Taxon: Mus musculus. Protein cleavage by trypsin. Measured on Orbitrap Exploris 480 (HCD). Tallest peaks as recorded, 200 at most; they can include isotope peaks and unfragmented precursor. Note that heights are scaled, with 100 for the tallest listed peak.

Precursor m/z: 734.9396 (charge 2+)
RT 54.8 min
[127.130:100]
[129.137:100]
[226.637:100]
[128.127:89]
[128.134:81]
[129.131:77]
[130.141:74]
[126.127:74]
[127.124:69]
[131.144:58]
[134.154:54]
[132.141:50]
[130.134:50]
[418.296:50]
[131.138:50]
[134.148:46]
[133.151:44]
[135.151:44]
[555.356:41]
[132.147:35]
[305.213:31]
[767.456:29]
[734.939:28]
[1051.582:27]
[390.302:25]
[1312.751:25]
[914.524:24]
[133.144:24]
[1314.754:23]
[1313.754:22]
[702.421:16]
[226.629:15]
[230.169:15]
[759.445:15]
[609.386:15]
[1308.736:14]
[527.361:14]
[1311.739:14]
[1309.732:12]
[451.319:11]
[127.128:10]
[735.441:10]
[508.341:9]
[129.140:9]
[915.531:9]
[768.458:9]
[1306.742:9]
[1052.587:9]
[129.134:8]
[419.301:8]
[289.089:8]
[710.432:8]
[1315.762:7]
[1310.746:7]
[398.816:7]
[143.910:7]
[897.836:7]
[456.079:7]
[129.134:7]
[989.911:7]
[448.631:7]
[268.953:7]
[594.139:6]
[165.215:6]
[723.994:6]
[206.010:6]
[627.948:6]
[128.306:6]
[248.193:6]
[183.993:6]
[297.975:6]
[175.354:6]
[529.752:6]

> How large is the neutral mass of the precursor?
Subtract 1.00728 from the m/z and multiply the result by 2: 1467.865 Da.

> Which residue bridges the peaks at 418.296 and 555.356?
Spacing 137.060 -> histidine (H), residue mass 137.059.

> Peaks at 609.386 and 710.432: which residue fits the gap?
The observed gap, 101.046, agrees with the residue mass of threonine (T), 101.048.

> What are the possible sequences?
1. (+304.21)-IHFGTTGK(+304.21)	99%

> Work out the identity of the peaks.
y1 451.319
y2 508.341
y3 609.386
y4 710.432
y5 767.456
y6 914.524
y7 1051.582
b1 418.296
b2 555.356
b3 702.421
b4 759.445
a1 390.302
a2 527.361
precursor 2+ 734.939
tag ion 305.213
reporter 126.127
reporter 127.124
reporter 127.128
reporter 127.130
reporter 128.127
reporter 128.134
reporter 129.131
reporter 129.134
reporter 129.134
reporter 129.137
reporter 129.140
reporter 130.134
reporter 130.141
reporter 131.138
reporter 131.144
reporter 132.141
reporter 132.147
reporter 133.144
reporter 133.151
reporter 134.148
reporter 134.154
reporter 135.151
b1 13C 419.301
precursor 2+ 13C 735.441
y5 13C 768.458
y6 13C 915.531
y7 13C 1052.587

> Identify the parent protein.
Myosin-2 (Myh2, G3UW82), residues 253 to 260; it is shared, with other genes numbering 3.

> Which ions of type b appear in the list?
b1, b2, b3 and b4.

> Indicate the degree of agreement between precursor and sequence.
Calculated m/z: 734.9420; error: -3.3 ppm.